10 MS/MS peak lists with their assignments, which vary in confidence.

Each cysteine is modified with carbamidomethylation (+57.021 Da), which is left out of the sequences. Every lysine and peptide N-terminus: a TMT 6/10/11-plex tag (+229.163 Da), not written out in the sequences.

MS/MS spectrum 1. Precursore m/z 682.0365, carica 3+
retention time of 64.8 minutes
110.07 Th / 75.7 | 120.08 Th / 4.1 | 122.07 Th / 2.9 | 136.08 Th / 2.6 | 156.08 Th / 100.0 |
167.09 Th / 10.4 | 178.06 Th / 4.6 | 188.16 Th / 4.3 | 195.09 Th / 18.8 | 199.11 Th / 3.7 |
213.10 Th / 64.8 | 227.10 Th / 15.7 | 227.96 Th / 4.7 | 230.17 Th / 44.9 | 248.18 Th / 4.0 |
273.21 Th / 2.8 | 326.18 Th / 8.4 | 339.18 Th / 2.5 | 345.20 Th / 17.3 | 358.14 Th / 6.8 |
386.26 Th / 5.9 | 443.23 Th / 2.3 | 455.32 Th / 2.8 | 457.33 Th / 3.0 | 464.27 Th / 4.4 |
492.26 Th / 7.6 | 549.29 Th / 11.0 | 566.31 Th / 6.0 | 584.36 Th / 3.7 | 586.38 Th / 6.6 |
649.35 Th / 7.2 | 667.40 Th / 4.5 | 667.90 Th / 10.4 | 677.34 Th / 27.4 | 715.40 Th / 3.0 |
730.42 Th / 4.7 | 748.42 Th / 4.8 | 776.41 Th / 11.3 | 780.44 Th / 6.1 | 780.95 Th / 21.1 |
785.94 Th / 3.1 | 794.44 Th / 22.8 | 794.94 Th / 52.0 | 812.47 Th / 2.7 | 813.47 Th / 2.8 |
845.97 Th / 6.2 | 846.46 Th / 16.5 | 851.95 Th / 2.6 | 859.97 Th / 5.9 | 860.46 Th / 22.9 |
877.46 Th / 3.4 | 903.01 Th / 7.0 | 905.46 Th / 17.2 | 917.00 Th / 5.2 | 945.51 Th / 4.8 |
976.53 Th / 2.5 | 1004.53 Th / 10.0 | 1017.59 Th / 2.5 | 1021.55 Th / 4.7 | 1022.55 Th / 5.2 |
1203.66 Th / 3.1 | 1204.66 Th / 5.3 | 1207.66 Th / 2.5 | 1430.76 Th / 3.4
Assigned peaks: nothing assigned
Call: none found

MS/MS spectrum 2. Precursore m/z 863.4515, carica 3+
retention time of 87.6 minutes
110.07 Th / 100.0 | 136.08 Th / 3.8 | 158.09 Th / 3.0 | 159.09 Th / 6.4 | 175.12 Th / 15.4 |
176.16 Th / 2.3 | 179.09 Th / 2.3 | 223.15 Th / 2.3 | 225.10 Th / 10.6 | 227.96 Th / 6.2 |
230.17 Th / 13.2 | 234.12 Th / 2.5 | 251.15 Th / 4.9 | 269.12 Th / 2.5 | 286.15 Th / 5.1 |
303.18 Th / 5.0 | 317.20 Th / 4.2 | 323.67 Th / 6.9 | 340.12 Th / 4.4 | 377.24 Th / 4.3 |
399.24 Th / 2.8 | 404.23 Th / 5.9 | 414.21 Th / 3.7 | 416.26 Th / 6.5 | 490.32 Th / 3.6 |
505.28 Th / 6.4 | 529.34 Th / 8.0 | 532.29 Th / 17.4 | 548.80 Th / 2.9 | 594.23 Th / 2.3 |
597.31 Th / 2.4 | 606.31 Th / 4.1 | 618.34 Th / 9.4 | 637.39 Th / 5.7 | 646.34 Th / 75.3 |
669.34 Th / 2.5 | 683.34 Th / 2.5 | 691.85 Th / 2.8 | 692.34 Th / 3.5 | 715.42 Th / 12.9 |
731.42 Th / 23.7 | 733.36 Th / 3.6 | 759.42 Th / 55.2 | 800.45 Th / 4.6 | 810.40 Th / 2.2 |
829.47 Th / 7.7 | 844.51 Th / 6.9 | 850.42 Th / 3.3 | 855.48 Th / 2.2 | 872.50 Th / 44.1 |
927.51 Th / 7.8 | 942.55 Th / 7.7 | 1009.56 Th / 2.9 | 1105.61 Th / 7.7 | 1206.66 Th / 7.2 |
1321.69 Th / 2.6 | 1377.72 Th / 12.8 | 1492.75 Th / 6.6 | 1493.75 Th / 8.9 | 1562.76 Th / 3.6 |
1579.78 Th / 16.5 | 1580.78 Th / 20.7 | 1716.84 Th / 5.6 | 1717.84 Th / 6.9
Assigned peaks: nothing assigned
Call: unassigned

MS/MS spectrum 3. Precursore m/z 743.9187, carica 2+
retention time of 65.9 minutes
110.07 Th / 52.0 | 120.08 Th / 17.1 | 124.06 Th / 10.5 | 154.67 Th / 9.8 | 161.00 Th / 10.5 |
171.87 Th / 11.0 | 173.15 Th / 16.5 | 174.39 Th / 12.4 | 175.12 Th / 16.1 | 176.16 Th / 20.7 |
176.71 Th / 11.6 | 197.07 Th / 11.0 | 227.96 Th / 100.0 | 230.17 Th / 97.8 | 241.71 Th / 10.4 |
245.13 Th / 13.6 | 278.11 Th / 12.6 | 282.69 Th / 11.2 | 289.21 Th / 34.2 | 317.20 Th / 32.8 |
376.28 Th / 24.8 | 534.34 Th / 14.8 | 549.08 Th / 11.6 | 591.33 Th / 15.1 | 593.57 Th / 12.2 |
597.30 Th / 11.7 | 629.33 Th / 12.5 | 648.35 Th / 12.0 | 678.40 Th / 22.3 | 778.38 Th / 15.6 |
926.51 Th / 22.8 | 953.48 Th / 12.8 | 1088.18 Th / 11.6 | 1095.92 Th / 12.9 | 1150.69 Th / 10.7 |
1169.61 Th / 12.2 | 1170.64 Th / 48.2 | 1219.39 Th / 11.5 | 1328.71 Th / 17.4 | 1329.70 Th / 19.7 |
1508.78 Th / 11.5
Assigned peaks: nothing assigned
Call: none found

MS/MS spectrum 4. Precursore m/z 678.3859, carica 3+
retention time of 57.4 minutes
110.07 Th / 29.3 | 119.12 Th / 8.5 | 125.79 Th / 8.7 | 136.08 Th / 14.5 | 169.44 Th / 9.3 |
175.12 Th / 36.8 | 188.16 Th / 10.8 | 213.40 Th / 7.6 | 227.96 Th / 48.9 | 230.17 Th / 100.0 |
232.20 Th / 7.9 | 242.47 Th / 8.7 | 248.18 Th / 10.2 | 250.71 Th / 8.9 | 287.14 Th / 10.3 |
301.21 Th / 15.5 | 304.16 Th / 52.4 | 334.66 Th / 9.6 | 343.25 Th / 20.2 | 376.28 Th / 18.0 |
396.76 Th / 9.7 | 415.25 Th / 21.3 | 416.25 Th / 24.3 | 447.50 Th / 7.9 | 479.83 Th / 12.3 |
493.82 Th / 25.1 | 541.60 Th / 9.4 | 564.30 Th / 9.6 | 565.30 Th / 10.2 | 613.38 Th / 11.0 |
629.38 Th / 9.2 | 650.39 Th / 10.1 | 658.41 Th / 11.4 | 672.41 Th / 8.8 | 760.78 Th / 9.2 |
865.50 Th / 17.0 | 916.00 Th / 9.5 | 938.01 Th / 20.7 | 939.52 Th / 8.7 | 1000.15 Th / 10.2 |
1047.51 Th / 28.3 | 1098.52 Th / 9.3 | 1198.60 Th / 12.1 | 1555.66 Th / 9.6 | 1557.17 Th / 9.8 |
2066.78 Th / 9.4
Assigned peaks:
| m/z | ion |
|---|---|
| 136.08 | imm. Y |
| 175.12 | y1 |
| 230.17 | intact tag |
| 287.14 | y2-NH3 |
| 304.16 | y2 |
| 343.25 | b1 |
| 493.82 | b5^2 |
| 629.38 | b4 |
| 672.41 | b8^2 |
| 865.50 | b12^2 |
| 1047.51 | y9 |
Call: IATNKPPYASLDER, 90%

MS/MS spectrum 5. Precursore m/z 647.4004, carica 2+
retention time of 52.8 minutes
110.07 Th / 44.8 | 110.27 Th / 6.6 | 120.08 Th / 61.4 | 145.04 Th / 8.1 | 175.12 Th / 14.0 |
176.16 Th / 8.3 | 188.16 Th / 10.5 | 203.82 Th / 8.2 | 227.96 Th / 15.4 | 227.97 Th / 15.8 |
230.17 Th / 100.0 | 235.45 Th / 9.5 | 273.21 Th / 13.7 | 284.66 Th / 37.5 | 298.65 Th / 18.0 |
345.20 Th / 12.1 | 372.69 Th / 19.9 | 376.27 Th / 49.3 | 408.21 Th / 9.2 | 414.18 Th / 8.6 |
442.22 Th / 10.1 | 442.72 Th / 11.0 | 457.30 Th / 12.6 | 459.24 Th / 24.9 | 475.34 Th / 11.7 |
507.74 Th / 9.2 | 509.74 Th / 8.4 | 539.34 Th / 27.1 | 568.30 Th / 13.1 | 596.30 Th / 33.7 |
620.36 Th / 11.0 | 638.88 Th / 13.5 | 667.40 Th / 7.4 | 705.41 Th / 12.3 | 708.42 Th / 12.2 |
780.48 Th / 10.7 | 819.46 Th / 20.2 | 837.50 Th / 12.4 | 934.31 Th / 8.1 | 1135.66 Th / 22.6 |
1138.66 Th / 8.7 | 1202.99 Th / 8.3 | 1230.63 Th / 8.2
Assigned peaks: nothing assigned
Call: no confident match

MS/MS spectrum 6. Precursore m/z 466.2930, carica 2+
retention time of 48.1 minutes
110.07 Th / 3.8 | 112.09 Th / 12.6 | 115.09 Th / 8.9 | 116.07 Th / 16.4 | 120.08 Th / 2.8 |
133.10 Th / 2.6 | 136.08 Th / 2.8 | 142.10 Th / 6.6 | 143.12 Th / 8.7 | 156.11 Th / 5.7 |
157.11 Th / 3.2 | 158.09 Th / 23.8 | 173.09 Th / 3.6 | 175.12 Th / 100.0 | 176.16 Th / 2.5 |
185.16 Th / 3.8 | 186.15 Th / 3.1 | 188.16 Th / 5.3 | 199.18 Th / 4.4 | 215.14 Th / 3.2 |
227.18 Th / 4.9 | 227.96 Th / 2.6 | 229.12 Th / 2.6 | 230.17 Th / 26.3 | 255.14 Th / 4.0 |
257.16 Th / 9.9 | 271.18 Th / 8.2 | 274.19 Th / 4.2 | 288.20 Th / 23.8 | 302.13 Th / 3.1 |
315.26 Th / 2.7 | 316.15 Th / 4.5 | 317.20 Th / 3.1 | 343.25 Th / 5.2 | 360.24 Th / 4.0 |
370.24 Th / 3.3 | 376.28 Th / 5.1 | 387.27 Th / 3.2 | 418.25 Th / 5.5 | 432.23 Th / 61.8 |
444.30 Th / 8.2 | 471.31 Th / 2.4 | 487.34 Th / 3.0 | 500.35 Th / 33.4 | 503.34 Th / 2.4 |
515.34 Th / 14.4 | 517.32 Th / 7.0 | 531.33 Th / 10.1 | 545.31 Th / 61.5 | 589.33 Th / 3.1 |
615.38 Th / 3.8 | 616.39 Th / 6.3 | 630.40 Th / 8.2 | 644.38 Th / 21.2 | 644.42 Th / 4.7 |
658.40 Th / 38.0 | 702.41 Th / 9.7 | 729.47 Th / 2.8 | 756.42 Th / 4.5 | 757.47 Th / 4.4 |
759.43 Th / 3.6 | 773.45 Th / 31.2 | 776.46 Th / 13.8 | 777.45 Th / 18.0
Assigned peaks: nothing assigned
Call: no confident match

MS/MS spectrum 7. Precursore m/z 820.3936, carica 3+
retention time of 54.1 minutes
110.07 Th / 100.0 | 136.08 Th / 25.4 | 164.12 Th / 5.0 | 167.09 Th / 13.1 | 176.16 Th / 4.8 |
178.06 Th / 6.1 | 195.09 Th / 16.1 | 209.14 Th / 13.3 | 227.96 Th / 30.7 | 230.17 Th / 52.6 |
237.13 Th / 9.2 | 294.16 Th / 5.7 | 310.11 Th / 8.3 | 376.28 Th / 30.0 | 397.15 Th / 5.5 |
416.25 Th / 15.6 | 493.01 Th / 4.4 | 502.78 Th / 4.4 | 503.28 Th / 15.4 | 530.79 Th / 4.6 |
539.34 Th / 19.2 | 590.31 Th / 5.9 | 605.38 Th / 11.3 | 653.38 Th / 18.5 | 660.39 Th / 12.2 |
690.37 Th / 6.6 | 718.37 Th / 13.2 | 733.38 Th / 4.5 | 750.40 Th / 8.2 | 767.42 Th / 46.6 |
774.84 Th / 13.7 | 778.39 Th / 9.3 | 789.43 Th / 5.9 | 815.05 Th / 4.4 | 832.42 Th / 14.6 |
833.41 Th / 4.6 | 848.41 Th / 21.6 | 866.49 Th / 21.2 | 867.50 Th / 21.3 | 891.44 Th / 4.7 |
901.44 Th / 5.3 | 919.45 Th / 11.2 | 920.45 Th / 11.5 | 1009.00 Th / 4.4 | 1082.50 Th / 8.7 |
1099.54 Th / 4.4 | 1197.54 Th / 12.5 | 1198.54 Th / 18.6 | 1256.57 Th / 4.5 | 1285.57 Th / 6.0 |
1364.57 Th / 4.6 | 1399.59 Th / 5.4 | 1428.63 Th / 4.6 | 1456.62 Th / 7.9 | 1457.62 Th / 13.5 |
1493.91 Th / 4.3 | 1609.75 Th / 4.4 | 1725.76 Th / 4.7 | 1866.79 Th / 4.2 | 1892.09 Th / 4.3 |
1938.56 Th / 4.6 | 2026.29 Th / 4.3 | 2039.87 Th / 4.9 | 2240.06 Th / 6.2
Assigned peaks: nothing assigned
Call: unidentified

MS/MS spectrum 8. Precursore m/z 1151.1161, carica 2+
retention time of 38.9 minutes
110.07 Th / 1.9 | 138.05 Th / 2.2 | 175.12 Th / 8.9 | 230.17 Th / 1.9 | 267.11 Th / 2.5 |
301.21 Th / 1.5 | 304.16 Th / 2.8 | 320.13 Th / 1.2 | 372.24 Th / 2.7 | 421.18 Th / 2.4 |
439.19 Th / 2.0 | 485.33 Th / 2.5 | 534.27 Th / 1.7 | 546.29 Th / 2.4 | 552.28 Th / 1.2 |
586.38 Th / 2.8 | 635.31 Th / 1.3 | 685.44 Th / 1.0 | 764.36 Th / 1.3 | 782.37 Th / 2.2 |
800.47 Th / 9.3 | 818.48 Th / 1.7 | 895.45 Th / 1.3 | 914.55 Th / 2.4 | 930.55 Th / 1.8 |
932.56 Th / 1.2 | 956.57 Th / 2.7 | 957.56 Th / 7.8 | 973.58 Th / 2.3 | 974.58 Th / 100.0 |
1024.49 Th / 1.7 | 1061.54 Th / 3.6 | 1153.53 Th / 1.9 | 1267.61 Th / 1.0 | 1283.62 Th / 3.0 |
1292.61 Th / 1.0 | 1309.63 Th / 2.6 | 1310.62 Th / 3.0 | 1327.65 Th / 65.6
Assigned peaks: nothing assigned
Call: not identified

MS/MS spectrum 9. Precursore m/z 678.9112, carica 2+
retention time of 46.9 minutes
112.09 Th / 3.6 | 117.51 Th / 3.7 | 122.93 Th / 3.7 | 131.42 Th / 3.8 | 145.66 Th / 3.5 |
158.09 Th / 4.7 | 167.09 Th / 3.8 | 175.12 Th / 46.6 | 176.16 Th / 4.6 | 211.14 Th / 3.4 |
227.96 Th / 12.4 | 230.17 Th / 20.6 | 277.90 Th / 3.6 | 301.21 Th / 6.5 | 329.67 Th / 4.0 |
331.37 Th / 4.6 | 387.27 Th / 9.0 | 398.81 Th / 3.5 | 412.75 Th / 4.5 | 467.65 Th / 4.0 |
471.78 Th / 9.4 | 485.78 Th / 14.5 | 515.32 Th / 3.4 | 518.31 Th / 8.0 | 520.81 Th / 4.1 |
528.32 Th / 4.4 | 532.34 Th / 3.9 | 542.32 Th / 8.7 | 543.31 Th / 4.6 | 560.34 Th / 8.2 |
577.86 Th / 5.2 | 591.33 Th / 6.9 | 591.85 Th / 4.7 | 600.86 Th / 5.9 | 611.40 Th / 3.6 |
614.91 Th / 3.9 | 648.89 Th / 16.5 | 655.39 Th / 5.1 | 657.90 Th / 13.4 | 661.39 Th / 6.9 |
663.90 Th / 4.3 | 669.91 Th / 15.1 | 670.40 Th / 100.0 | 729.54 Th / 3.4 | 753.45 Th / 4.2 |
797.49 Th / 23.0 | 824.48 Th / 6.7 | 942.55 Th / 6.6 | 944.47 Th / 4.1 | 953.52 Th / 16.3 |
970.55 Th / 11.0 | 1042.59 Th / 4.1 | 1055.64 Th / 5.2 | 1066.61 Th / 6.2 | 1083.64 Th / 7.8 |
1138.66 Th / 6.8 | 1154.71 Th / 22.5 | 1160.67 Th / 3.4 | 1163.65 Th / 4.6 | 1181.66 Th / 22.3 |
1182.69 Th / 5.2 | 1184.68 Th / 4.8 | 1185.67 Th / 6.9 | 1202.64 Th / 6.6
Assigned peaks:
| m/z | ion |
|---|---|
| 112.09 | imm. R-NH3 |
| 158.09 | y1-NH3 |
| 175.12 | y1 |
| 211.14 | int(PI) |
| 230.17 | intact tag |
| 387.27 | y3 |
| 412.75 | b6-NH3^2 |
| 485.78 | b7^2 |
| 520.81 | y9^2 |
| 532.34 | a3 |
| 542.32 | b8^2 |
| 543.31 | b3-NH3 |
| 560.34 | b3 |
| 591.85 | b9^2 |
| 669.91 | parent-H2O^2 |
| 670.40 | parent-NH3^2 |
| 753.45 | b5-NH3 |
| 797.49 | y7 |
| 824.48 | b6-NH3 |
| 942.55 | a7 |
| 953.52 | b7-NH3 |
| 970.55 | b7 |
| 1055.64 | a8 |
| 1066.61 | b8-NH3 |
| 1083.64 | b8 |
| 1154.71 | a9 |
| 1182.69 | b9 |
Call: SSRPIAELVR, 45%; else something else, 55%

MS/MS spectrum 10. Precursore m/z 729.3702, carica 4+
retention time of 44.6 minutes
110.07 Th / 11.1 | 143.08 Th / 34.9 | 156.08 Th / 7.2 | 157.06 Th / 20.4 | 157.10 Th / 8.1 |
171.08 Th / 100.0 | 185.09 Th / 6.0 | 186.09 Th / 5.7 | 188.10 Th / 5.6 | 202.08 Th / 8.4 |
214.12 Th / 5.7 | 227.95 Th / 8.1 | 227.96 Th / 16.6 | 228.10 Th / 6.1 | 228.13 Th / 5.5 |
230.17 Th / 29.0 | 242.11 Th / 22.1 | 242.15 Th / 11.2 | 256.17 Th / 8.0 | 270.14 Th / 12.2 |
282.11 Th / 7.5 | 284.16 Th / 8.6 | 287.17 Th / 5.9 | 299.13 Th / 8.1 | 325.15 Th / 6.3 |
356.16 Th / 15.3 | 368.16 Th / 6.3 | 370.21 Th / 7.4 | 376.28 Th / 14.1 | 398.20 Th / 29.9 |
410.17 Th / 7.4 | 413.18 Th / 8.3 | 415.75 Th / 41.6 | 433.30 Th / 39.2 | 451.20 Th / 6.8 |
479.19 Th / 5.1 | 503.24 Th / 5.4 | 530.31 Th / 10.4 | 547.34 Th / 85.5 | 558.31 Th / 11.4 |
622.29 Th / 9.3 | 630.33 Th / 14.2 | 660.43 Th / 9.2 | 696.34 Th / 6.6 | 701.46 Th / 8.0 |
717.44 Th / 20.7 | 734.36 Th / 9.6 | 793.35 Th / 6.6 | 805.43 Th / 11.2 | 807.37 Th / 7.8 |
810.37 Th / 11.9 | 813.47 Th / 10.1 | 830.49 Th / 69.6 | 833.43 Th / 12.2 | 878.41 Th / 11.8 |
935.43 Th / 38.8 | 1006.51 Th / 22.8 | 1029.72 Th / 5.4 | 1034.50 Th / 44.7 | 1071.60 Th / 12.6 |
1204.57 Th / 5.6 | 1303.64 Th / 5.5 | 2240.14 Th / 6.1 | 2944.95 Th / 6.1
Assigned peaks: nothing assigned
Call: not identified

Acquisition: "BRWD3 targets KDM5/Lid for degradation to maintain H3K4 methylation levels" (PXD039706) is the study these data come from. Organism: Drosophila melanogaster. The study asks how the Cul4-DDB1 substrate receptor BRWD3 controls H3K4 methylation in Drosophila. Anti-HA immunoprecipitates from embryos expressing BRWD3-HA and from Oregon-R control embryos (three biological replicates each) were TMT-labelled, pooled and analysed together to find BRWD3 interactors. Experimental condition: material: embryos; time: 18-24 h after egg laying; extract: anti-HA immunoprecipitation; mixed conditions: BRWD3-HA IP and Oregon-R control IP, 3 replicates each. Proteins were proteolysed with trypsin. Acquired on Orbitrap Fusion with HCD.